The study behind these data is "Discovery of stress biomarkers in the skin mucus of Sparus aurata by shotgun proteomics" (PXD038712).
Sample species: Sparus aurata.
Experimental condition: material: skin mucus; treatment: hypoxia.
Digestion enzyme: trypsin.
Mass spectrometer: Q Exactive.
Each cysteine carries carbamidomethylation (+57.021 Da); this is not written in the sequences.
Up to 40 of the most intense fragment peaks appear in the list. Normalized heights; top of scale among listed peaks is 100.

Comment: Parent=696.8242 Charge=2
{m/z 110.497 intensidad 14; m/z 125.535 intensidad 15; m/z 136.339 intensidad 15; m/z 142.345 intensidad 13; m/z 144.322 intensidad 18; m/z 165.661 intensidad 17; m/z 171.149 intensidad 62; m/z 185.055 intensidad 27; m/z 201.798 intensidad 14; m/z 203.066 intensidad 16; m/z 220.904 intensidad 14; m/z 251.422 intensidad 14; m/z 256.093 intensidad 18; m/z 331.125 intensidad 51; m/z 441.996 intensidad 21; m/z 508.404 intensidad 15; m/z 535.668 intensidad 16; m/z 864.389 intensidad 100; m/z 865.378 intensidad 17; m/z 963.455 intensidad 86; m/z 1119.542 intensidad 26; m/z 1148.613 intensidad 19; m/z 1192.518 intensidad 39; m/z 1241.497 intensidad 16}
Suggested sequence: DSAGVVTCLDEAR, probability 0.90
Mods: only the fixed ones; Molecular formula: C55H93N17O23S; Share of listed intensity explained: 49%; Bonds covered: 5 of 12; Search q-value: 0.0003; Protein: E1 ubiquitin-activating enzyme (uba1, A0A671UQN0); Position in protein: 260-272; Species: Sparus aurata; Neutral mass: 1391.634 Da; Residues the ladder does not order: D1-S2, T7-R13
Assignments: b2-H2O at 185.055; b2 at 203.066; b3-H2O at 256.093; b4 at 331.125; y7 at 864.389; y8 at 963.455; y10 at 1119.542